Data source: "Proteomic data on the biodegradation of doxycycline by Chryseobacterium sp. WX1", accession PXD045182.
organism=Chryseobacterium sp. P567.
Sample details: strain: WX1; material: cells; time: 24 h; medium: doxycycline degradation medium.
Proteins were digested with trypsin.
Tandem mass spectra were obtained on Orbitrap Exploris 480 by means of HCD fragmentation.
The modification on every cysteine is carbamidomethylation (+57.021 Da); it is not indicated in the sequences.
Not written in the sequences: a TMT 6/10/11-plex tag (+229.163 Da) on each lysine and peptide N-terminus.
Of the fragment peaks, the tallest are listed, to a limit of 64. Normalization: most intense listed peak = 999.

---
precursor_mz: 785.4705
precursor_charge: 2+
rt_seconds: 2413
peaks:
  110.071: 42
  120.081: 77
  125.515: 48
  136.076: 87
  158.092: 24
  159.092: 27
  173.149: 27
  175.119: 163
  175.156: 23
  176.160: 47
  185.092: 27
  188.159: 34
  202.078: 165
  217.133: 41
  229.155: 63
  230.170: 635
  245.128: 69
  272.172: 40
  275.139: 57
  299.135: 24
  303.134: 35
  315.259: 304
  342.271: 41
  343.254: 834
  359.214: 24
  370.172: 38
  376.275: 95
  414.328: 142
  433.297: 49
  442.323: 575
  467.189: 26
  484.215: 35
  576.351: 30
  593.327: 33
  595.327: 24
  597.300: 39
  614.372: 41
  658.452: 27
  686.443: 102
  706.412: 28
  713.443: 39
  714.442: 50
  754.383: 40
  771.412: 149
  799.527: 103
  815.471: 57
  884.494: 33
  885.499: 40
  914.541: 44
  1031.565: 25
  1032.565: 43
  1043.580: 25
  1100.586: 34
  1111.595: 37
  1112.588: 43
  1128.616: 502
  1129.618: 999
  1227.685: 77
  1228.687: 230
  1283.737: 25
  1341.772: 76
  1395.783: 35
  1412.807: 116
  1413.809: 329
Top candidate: LVPFLPSNANIR
Conf.: secure, 99%
Chemical formula: C70[13C]4H121N18[15N]O18
Mass error: +1.5 ppm
Share of listed intensity explained: 56%
Backbone bonds with an ion: 6 of 11
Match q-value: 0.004
Observed mass: 1568.926 Da
Specificity: one end was not made by the enzyme
Residues whose order the peaks leave open: P6-I11
Annotated peaks:
175.119  y(1) +R
771.412  y(7)
884.494  y(8) +L
1031.565  y(9) +F
1128.616  y(10) +P
1227.685  y(11) +V
343.254  b(1) +L
442.323  b(2) +V
686.443  b(4) +PF
799.527  b(5) +L
158.092  y(1)-NH3
754.383  y(7)-NH3
1111.595  y(10)-NH3
315.259  a(1)
414.328  a(2)
658.452  a(4)
185.092  internal PS
217.133  internal PF-CO
245.128  internal PF
299.135  internal PSN
370.172  internal PSNA
484.215  internal PSNAN
597.300  internal PSNANI
120.081  imm(F)
230.170  whole tag
1112.588  y(10)-NH3 M+1